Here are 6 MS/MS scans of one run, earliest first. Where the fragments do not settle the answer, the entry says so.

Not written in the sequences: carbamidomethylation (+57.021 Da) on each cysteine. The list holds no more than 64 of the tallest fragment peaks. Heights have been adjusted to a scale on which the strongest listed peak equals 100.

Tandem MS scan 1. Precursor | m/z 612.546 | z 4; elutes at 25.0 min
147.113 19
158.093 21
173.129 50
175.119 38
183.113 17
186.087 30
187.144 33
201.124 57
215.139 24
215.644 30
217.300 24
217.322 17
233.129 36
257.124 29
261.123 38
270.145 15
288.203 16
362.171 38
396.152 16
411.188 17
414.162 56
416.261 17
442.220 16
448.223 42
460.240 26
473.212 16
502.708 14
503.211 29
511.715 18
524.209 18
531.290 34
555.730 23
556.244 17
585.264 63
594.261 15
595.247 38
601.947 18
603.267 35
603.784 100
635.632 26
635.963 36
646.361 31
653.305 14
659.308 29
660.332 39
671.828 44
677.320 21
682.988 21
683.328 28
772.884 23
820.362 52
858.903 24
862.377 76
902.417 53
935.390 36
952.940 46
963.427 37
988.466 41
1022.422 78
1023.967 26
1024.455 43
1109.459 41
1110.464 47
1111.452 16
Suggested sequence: LTNAAATSGDGYRGQTSPHTPSEK isolated at M+1
Reliability: 80%
Not ruled out: LTN(+0.98)AAATSGDGYRGQTSPHTPSEK, probability 10%
A deamidated peptide is hard to tell from a heavier isotope of the unmodified one.
Source protein: procollagen-proline 3-dioxygenase (P3H1, A4FUY3) | Neutral mass: 2446.155 Da (M+1 peak)
Assignments for the leading candidate:
147.113 19 y1
158.093 21 unknown
173.129 50 unknown
175.119 38 unknown
183.113 17 unknown
186.087 30 unknown
187.144 33 a2
201.124 57 unknown
215.139 24 b2
215.644 30 unknown
217.300 24 unknown
217.322 17 unknown
233.129 36 unknown
257.124 29 int(NAA)
261.123 38 unknown
270.145 15 unknown
288.203 16 unknown
362.171 38 unknown
396.152 16 unknown
411.188 17 unknown
414.162 56 unknown
416.261 17 unknown
442.220 16 y12^3+
448.223 42 unknown
460.240 26 y4
473.212 16 unknown
502.708 14 unknown
503.211 29 unknown
511.715 18 unknown
524.209 18 unknown
531.290 34 unknown
555.730 23 unknown
556.244 17 unknown
585.264 63 unknown
594.261 15 unknown
595.247 38 unknown
601.947 18 y17^3+
603.267 35 unknown
603.784 100 unknown
635.632 26 y18^3+
635.963 36 y18^3+ M+1
646.361 31 unknown
653.305 14 unknown
659.308 29 y19^3+
660.332 39 unknown
671.828 44 unknown
677.320 21 unknown
682.988 21 y20^3+
683.328 28 y20^3+ M+1
772.884 23 y14^2+
820.362 52 unknown
858.903 24 y16^2+
862.377 76 unknown
902.417 53 b10
935.390 36 unknown
952.940 46 y18^2+
963.427 37 unknown
988.466 41 y19^2+
1022.422 78 unknown
1023.967 26 y20^2+
1024.455 43 unknown
1109.459 41 unknown
1110.464 47 unknown
1111.452 16 unknown

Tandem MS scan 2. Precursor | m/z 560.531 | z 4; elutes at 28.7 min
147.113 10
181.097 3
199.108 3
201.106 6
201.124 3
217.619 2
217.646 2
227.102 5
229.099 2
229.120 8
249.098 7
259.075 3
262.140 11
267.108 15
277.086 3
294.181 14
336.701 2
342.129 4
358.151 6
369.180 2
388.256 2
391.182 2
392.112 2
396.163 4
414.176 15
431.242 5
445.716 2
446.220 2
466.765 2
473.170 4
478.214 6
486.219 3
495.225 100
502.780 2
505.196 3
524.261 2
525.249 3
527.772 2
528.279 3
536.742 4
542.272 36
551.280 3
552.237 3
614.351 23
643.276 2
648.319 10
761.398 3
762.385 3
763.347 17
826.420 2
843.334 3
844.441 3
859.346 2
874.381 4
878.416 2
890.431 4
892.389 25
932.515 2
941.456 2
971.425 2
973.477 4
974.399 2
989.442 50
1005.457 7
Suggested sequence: VREEELSHHSSSSTPLVTDK isolated at M+1
Reliability: 25%
Not ruled out: none close
Neutral mass: 2238.095 Da (M+1 peak)
Assignments:
147.113 10 y1
181.097 3 unknown
199.108 3 unknown
201.106 6 unknown
201.124 3 unknown
217.619 2 unknown
217.646 2 unknown
227.102 5 unknown
229.099 2 unknown
229.120 8 unknown
249.098 7 unknown
259.075 3 unknown
262.140 11 y2
267.108 15 unknown
277.086 3 unknown
294.181 14 unknown
336.701 2 y6^2+
342.129 4 unknown
358.151 6 unknown
369.180 2 unknown
388.256 2 unknown
391.182 2 unknown
392.112 2 unknown
396.163 4 unknown
414.176 15 unknown
431.242 5 unknown
445.716 2 unknown
446.220 2 unknown
466.765 2 unknown
473.170 4 unknown
478.214 6 unknown
486.219 3 unknown
495.225 100 unknown
502.780 2 unknown
505.196 3 unknown
524.261 2 unknown
525.249 3 unknown
527.772 2 unknown
528.279 3 unknown
536.742 4 unknown
542.272 36 unknown
551.280 3 unknown
552.237 3 unknown
614.351 23 unknown
643.276 2 unknown
648.319 10 unknown
761.398 3 unknown
762.385 3 unknown
763.347 17 unknown
826.420 2 unknown
843.334 3 unknown
844.441 3 unknown
859.346 2 unknown
874.381 4 unknown
878.416 2 unknown
890.431 4 unknown
892.389 25 unknown
932.515 2 unknown
941.456 2 unknown
971.425 2 unknown
973.477 4 unknown
974.399 2 unknown
989.442 50 unknown
1005.457 7 unknown

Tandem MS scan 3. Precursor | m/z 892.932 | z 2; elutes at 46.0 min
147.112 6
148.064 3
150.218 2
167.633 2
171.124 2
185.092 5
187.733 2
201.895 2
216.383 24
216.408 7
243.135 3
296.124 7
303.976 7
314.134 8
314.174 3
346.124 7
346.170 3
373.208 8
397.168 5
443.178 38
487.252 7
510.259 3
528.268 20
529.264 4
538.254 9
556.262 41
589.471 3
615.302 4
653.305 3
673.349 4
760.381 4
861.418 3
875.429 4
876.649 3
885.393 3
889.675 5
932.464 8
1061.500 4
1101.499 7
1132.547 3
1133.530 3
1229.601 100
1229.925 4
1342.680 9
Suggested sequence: PSEELPAEATSSVNPEK
Reliability: 99%
Not ruled out: none close
Source protein: SR-related CTD associated factor 4 (SCAF4, A0A3Q1MTL1) | Neutral mass: 1783.849 Da
Assignments:
147.112 6 y1
148.064 3 unknown
150.218 2 unknown
167.633 2 unknown
171.124 2 unknown
185.092 5 b2
187.733 2 unknown
201.895 2 unknown
216.383 24 unknown
216.408 7 unknown
243.135 3 int(EL)
296.124 7 b3-H2O
303.976 7 unknown
314.134 8 b3
314.174 3 unknown
346.124 7 int(SEE)
346.170 3 unknown
373.208 8 y3
397.168 5 unknown
443.178 38 b4
487.252 7 y4
510.259 3 unknown
528.268 20 a5
529.264 4 unknown
538.254 9 b5-H2O
556.262 41 b5
589.471 3 unknown
615.302 4 y12^2+
653.305 3 b6
673.349 4 y6
760.381 4 y7
861.418 3 y8
875.429 4 unknown
876.649 3 unknown
885.393 3 unknown
889.675 5 unknown
932.464 8 y9
1061.500 4 y10
1101.499 7 unknown
1132.547 3 y11
1133.530 3 unknown
1229.601 100 y12
1229.925 4 unknown
1342.680 9 y13

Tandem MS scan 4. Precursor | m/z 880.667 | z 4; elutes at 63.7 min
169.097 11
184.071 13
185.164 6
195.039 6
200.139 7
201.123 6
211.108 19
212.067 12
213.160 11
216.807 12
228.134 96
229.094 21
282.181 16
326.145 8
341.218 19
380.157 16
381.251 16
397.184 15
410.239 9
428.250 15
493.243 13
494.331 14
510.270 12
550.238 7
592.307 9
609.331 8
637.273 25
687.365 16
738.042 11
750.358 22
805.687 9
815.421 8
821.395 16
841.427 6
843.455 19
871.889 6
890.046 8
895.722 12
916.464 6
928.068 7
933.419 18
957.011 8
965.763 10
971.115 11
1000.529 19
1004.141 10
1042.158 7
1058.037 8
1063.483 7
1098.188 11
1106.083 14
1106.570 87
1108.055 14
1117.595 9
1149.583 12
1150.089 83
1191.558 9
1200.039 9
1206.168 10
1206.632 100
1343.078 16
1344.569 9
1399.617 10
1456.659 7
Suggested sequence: NNPAIVIIGNN(+0.98)GQIHYDHQNDGANQALSSCQR
Reliability: 70%
Not ruled out: NNPAIVIIGN(+0.98)NGQIHYDHQNDGANQALSSCQR, probability 15%
The fragments leave the site open.
Neutral mass: 3518.639 Da
Assignments for the leading candidate:
169.097 11 unknown
184.071 13 unknown
185.164 6 unknown
195.039 6 unknown
200.139 7 unknown
201.123 6 unknown
211.108 19 unknown
212.067 12 b2-NH3
213.160 11 unknown
216.807 12 unknown
228.134 96 unknown
229.094 21 b2
282.181 16 int(PAI)
326.145 8 b3
341.218 19 unknown
380.157 16 b4-NH3
381.251 16 int(PAIV)
397.184 15 b4
410.239 9 unknown
428.250 15 unknown
493.243 13 b5-NH3
494.331 14 int(PAIVI)
510.270 12 b5
550.238 7 y4
592.307 9 b6-NH3
609.331 8 b6
637.273 25 y5
687.365 16 unknown
738.042 11 unknown
750.358 22 y6
805.687 9 unknown
815.421 8 unknown
821.395 16 y7
841.427 6 unknown
843.455 19 unknown
871.889 6 unknown
890.046 8 unknown
895.722 12 y24^3+
916.464 6 unknown
928.068 7 unknown
933.419 18 y25^3+
957.011 8 unknown
965.763 10 unknown
971.115 11 y26^3+
1000.529 19 unknown
1004.141 10 y27^3+
1042.158 7 unknown
1058.037 8 unknown
1063.483 7 y9
1098.188 11 unknown
1106.083 14 unknown
1106.570 87 unknown
1108.055 14 unknown
1117.595 9 unknown
1149.583 12 unknown
1150.089 83 unknown
1191.558 9 y11
1200.039 9 y21^2+
1206.168 10 unknown
1206.632 100 unknown
1343.078 16 y24^2+
1344.569 9 unknown
1399.617 10 y25^2+
1456.659 7 unknown

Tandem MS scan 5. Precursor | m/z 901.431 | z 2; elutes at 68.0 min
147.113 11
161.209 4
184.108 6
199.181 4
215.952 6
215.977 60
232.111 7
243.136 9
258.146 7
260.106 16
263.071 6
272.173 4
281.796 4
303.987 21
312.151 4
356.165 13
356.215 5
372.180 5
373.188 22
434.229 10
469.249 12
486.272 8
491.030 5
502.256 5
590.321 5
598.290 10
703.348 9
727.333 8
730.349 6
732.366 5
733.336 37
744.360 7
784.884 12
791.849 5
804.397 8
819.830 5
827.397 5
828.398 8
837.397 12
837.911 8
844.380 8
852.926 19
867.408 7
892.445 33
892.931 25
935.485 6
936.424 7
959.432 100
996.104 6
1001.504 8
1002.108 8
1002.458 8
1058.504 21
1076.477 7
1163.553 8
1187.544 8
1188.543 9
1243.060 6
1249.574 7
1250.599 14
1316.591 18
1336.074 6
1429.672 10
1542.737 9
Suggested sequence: QMLLEEVPEPSDASEK
Reliability: 99%
Not ruled out: none close
Source protein: Ubiquinol-cytochrome c reductase complex assembly factor 4 (UQCC4, Q1ECT8) | Neutral mass: 1800.847 Da
Assignments:
147.113 11 y1
161.209 4 unknown
184.108 6 unknown
199.181 4 unknown
215.952 6 unknown
215.977 60 unknown
232.111 7 a2
243.136 9 int(LE)
258.146 7 y2-H2O
260.106 16 b2
263.071 6 unknown
272.173 4 unknown
281.796 4 unknown
303.987 21 unknown
312.151 4 unknown
356.165 13 b3-NH3
356.215 5 int(LLE)
372.180 5 unknown
373.188 22 b3
434.229 10 y4
469.249 12 b4-NH3
486.272 8 b4
491.030 5 unknown
502.256 5 unknown
590.321 5 unknown
598.290 10 b5-NH3
703.348 9 unknown
727.333 8 b6-NH3
730.349 6 unknown
732.366 5 unknown
733.336 37 y7
744.360 7 b6
784.884 12 unknown
791.849 5 unknown
804.397 8 unknown
819.830 5 unknown
827.397 5 unknown
828.398 8 y15-H2O^2+
837.397 12 y15^2+
837.911 8 unknown
844.380 8 y8-H2O
852.926 19 unknown
867.408 7 unknown
892.445 33 unknown
892.931 25 precursor-NH3^2+
935.485 6 unknown
936.424 7 unknown
959.432 100 y9
996.104 6 unknown
1001.504 8 unknown
1002.108 8 unknown
1002.458 8 unknown
1058.504 21 y10
1076.477 7 unknown
1163.553 8 unknown
1187.544 8 y11
1188.543 9 y11 M+1
1243.060 6 unknown
1249.574 7 unknown
1250.599 14 unknown
1316.591 18 y12
1336.074 6 unknown
1429.672 10 y13
1542.737 9 y14

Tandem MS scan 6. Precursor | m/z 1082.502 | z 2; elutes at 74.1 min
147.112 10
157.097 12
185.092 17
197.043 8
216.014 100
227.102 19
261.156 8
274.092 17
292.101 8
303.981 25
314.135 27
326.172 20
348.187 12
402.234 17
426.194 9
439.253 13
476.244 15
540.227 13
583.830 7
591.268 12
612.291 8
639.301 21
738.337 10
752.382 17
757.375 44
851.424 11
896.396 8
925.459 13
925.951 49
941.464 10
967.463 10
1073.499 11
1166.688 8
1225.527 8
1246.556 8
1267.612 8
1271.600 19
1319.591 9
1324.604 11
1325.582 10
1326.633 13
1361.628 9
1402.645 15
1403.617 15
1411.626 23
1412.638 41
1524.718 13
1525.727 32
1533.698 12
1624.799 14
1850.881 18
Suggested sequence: SPEPEVLSTQ(+0.98)EDLFDQSNK
Reliability: 50%
Not ruled out: SPEPEVLSTQEDLFDQSNK isolated at M+1, probability 45%
A deamidated peptide is hard to tell from a heavier isotope of the unmodified one.
Source protein: TP53-binding protein 1 (TP53BP1, E1BDS6) | Neutral mass: 2162.989 Da
Assignments for the leading candidate:
147.112 10 y1
157.097 12 a2
185.092 17 b2
197.043 8 unknown
216.014 100 unknown
227.102 19 int(PE)
261.156 8 y2
274.092 17 unknown
292.101 8 unknown
303.981 25 unknown
314.135 27 b3
326.172 20 int(PEV)
348.187 12 y3
402.234 17 unknown
426.194 9 unknown
439.253 13 int(PEVL)
476.244 15 y4
540.227 13 b5
583.830 7 unknown
591.268 12 y5
612.291 8 unknown
639.301 21 b6
738.337 10 y6
752.382 17 b7
757.375 44 unknown
851.424 11 y7
896.396 8 unknown
925.459 13 unknown
925.951 49 y16^2+
941.464 10 unknown
967.463 10 unknown
1073.499 11 precursor-H2O^2+
1166.688 8 unknown
1225.527 8 unknown
1246.556 8 unknown
1267.612 8 unknown
1271.600 19 unknown
1319.591 9 unknown
1324.604 11 unknown
1325.582 10 y11
1326.633 13 unknown
1361.628 9 unknown
1402.645 15 unknown
1403.617 15 unknown
1411.626 23 unknown
1412.638 41 y12
1524.718 13 unknown
1525.727 32 y13
1533.698 12 unknown
1624.799 14 y14
1850.881 18 y16

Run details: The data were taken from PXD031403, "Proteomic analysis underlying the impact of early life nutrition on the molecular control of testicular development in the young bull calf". This sample is of Bos taurus origin. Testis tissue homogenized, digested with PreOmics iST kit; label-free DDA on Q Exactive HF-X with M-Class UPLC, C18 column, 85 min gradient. The sample: material: testes parenchyma. Protease: trypsin. MS/MS fragmentation: HCD.